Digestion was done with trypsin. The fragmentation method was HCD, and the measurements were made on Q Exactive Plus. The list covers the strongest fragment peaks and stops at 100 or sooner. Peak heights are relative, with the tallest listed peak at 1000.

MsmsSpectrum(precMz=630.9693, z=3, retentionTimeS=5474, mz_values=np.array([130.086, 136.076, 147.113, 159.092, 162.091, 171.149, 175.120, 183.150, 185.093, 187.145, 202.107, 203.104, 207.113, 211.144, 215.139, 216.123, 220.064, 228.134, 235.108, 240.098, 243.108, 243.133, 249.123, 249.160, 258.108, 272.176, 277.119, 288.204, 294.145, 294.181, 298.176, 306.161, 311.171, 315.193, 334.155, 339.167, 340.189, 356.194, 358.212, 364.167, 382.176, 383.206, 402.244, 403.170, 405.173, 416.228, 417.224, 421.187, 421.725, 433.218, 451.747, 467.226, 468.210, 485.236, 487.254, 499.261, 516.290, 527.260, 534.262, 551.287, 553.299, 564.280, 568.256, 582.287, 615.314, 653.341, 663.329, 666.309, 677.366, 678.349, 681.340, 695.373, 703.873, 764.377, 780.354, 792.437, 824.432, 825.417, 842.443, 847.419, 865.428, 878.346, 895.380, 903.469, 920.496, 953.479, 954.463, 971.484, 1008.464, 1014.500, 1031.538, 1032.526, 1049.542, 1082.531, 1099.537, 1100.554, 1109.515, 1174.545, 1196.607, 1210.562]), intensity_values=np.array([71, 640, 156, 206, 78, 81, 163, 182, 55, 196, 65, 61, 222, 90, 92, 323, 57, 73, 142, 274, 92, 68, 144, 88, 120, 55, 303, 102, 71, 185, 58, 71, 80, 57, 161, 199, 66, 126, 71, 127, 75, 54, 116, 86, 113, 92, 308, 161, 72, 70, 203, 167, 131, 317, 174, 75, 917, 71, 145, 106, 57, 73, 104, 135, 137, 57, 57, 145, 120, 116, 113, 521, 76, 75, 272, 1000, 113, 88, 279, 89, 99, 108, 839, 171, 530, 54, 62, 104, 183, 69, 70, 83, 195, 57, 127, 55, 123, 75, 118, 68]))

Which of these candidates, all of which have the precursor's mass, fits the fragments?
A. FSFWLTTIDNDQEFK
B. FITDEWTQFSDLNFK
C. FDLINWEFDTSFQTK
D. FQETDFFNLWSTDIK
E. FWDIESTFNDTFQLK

Option A: FSFWLTTIDNDQEFK.

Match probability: 0.99
Interpreted peaks:
y7	895.380
y6	780.354
a2	207.113
immonium W	159.092
y2	294.181
y8	1008.464
int(SFW)	421.187
y1	147.113
y5	666.309
b2	235.108
b3-H2O	364.167
y9	1109.515
b5	681.340
y7-NH3	878.346
y4	551.287
b4	568.256
b7-H2O	865.428
b3	382.176
b6-H2O	764.377
y1-NH3	130.086
y10	1210.562
a5	653.341
b5-H2O	663.329